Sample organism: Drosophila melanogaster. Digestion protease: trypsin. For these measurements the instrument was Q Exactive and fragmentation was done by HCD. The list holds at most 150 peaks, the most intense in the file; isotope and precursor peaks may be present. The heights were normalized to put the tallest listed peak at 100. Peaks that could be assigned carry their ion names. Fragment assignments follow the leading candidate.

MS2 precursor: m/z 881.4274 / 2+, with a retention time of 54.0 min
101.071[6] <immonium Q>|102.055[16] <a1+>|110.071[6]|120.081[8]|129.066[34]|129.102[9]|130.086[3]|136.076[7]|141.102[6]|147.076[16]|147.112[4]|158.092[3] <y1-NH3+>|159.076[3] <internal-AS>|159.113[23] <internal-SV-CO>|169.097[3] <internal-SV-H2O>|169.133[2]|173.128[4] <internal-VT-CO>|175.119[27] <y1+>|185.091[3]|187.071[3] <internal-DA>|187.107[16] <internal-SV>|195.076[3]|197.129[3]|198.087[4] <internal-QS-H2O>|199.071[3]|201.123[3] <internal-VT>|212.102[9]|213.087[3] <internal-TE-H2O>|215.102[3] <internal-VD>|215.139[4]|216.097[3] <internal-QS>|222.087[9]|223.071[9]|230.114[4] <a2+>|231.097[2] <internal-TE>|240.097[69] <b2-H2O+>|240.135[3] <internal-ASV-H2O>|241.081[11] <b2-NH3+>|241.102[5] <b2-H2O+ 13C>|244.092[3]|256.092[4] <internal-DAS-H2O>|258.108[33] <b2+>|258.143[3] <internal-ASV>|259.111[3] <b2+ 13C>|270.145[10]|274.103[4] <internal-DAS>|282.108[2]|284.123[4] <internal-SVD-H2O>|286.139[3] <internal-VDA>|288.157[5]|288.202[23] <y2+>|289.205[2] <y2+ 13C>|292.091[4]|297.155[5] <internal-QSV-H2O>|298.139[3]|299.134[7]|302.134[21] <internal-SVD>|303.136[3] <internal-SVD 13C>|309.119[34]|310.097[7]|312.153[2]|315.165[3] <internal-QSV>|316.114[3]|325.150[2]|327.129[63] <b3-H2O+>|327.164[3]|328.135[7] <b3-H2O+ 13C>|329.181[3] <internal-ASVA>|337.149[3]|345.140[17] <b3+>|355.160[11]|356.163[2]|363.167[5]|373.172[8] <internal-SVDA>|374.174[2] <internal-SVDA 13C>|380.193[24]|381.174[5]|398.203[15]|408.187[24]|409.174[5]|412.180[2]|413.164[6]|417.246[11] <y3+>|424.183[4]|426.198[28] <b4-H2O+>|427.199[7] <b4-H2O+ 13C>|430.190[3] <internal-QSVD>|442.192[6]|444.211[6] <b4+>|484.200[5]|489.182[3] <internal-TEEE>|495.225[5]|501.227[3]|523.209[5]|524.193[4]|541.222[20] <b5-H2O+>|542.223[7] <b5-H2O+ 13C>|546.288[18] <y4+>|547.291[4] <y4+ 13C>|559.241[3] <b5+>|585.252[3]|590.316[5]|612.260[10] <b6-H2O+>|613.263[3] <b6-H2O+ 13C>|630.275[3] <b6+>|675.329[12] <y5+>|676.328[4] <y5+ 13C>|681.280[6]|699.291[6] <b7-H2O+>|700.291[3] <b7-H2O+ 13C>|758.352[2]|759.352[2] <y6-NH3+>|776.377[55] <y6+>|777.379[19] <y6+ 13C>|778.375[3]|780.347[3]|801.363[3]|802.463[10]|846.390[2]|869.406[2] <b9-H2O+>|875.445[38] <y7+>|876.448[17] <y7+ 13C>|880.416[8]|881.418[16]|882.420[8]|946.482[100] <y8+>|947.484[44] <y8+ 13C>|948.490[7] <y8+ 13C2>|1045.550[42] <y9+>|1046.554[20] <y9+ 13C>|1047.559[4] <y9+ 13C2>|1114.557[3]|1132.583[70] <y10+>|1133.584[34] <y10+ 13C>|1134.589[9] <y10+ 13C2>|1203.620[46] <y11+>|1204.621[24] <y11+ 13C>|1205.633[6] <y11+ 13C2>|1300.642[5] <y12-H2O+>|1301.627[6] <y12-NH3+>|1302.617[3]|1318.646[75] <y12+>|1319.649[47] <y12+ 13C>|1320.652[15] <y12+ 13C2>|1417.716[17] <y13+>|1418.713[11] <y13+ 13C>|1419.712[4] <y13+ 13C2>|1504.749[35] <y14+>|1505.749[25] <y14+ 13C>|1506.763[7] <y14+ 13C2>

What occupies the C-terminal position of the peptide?
Arginine (R)

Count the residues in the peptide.
Residues: 16.

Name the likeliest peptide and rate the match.
EQSVDASVAVTEEELR, very strong

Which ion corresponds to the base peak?
m/z 946.482 is assigned as y8+, that is, the last 8 residues (AVTEEELR), charge 1+.

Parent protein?
NAD-dependent histone deacetylase sirtuin-1 (Sirt1, Q9VK34), residues 371 to 386; number of other genes with the same peptide: 2.

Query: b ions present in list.
b2, b3, b4, b5 and b6.

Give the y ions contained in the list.
y1, y2, y3, y4, y5, y6, y7, y8, y9, y10, y11, y12, y13 and y14.